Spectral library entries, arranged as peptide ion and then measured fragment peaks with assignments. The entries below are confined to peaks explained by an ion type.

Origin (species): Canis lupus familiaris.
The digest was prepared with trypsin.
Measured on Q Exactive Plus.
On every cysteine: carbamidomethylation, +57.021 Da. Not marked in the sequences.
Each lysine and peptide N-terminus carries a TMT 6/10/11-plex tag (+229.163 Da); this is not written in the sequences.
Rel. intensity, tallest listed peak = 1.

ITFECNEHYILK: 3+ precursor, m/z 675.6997
    102.0553,"0.21" <imm. E>
    110.0716,"1.00" <imm. H>
    120.0809,"0.22" <imm. F>
    133.0430,"0.23" <imm. C(cam)>
    136.0757,"0.23" <imm. Y>
    230.1701,"0.87" <intact tag>
    315.2596,"0.09" <a(1)>
    343.2540,"0.13" <b(1)>
    376.2755,"0.73" <y(1)>
    444.3042,"0.07" <b(2)>
    489.3589,"0.28" <y(2)>
    591.3698,"0.06" <b(3)>
    602.4430,"0.24" <y(3)>
    630.7980,"0.13" <b(8) 2+>
    720.4131,"0.13" <b(4)>
    765.5072,"0.24" <y(4)>
    880.4435,"0.06" <b(5)>
    994.4830,"0.08" <b(6)>
    1095.5370,"0.07" <a(7)>
    1123.5265,"0.18" <b(7)>
Confidence: very strong

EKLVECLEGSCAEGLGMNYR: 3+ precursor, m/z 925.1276
    133.0426,"0.20" <imm. C(cam)>
    136.0761,"0.15" <imm. Y>
    158.0926,"0.10" <y(1)-NH3>
    175.1184,"0.46" <y(1)>
    230.1700,"1.00" <intact tag>
    338.1824,"0.11" <y(2)>
    358.7390,"0.24" <b(2) 2+>
    359.2115,"0.14" <b(1)>
    415.2811,"0.35" <b(3) 2+>
    435.1969,"0.11" <y(3)-NH3>
    464.8145,"0.57" <b(4) 2+>
    529.3361,"0.74" <b(5) 2+>
    609.3524,"0.91" <b(6) 2+>
    640.2866,"0.36" <y(5)>
    665.8907,"0.31" <b(7) 2+>
    730.4150,"0.67" <b(8) 2+>
    753.3723,"0.11" <y(6)>
    758.9269,"0.31" <b(9) 2+>
    802.4419,"0.30" <b(10) 2+>
    810.3917,"0.63" <y(7)>
    873.4584,"0.10" <b(11)-H2O 2+>
    917.9736,"0.14" <b(12) 2+>
    919.1303,"0.12" <precursor-H2O 3+>
    919.4591,"0.41" <precursor-NH3 3+>
    939.4373,"0.34" <y(8)>
    982.4935,"0.14" <b(13) 2+>
    1010.4744,"0.27" <y(9)>
    1011.0038,"0.14" <b(14) 2+>
    1057.6576,"0.16" <b(5)>
    1170.5066,"0.25" <y(10)>
    1314.5569,"0.57" <y(12)>
    1443.6000,"0.33" <y(13)>
Confidence: very strong

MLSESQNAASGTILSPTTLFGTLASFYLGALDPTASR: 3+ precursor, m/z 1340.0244
    120.0811,"0.03" <imm. F>
    158.0914,"0.04" <y(1)-NH3>
    175.1193,"0.09" <y(1)>
    181.0963,"0.06" <int. PT-H2O>
    199.1068,"0.04" <int. PT>
    230.1696,"0.04" <intact tag>
    282.1439,"0.10" <int. PTT-H2O>
    300.1556,"0.03" <int. PTT>
    306.1449,"0.03" <int. FGT>
    333.1867,"0.04" <y(3)>
    361.2088,"0.05" <b(1)>
    474.2919,"0.06" <b(2)>
    513.2758,"0.06" <y(5)-H2O>
    514.2645,"0.07" <y(5)-NH3>
    531.2884,"1.00" <y(5)>
    561.3237,"0.04" <b(3)>
    646.3131,"0.10" <y(6)>
    690.3671,"0.11" <b(4)>
    759.3936,"0.06" <y(7)>
    777.3952,"0.04" <b(5)>
    830.4300,"0.05" <y(8)>
    887.4545,"0.18" <y(9)>
    905.4536,"0.10" <b(6)>
    1000.5432,"0.07" <y(10)>
    1019.4946,"0.09" <b(7)>
    1090.5359,"0.12" <b(8)>
    1161.5752,"0.16" <b(9)>
    1163.6057,"0.09" <y(11)>
    1248.6007,"0.07" <b(10)>
    1310.6715,"0.04" <y(12)>
    1397.7220,"0.10" <y(13)>
    1406.6720,"0.07" <b(12)>
    1468.7419,"0.13" <y(14)>
    1501.7375,"0.03" <b(13)-H2O>
    1502.7369,"0.04" <b(13)-NH3>
    1519.7368,"0.06" <b(13)>
    1632.8428,"0.09" <b(14)>
    1633.8529,"0.12" <b(14) isotope>
    1719.8806,"0.09" <b(15)>
Confidence: very strong

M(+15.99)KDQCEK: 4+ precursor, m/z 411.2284
    101.0712,"0.05" <imm. Q>
    102.0551,"0.15" <imm. E>
    133.0430,"0.19" <imm. C(cam)>
    230.1700,"0.95" <intact tag>
    244.1573,"0.06" <y(2)-H2O 2+>
    367.7343,"0.21" <b(2) 2+>
    376.2755,"1.00" <y(1)>
    377.1989,"0.04" <b(1)>
    425.2480,"0.43" <b(3) 2+>
    487.3065,"0.33" <y(2)-H2O>
    489.2705,"0.26" <b(4) 2+>
    505.3183,"0.23" <y(2)>
    665.3413,"0.05" <y(3)>
Confidence: very strong

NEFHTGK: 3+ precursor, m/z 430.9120
    102.0554,"0.02" <imm. E>
    110.0716,"1.00" <imm. H>
    120.0810,"0.25" <imm. F>
    230.1701,"0.21" <intact tag>
    239.1142,"0.01" <int. HT>
    257.1391,"0.01" <int. FH-CO>
    285.1341,"0.04" <int. FH>
    316.2175,"0.02" <a(1)>
    327.2001,"0.07" <y(4)-H2O 2+>
    336.2059,"0.02" <y(4) 2+>
    344.2127,"0.10" <b(1)>
    376.2754,"0.09" <y(1)>
    379.1944,"0.03" <b(4) 2+>
    400.7333,"0.02" <y(5)-H2O 2+>
    424.9081,"0.17" <precursor-H2O 3+>
    433.2969,"0.26" <y(2)>
    445.2607,"0.13" <a(2)>
    458.2289,"0.01" <b(6) 2+>
    473.2556,"0.41" <b(2)>
    516.3373,"0.02" <y(3)-H2O>
    534.3450,"0.28" <y(3)>
    592.3286,"0.10" <a(3)>
    620.3240,"0.26" <b(3)>
    653.3913,"0.02" <y(4)-H2O>
    671.3973,"0.02" <y(4)>
Confidence: very strong

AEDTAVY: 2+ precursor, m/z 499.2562
    102.0553,"0.14" <imm. E>
    136.0757,"1.00" <imm. Y>
    182.0812,"0.54" <y(1)>
    230.1702,"0.81" <intact tag>
    273.2129,"0.05" <a(1)>
    281.1501,"0.07" <y(2)>
    301.2077,"0.11" <b(1)>
    545.2767,"0.65" <b(3)>
    618.3294,"0.09" <a(4)>
    628.3135,"0.26" <b(4)-H2O>
    646.3253,"0.78" <b(4)>
    689.3671,"0.35" <a(5)>
    699.3483,"0.08" <b(5)-H2O>
    717.3614,"0.94" <b(5)>
    788.4335,"0.06" <a(6)>
    816.4280,"0.11" <b(6)>
Confidence: very strong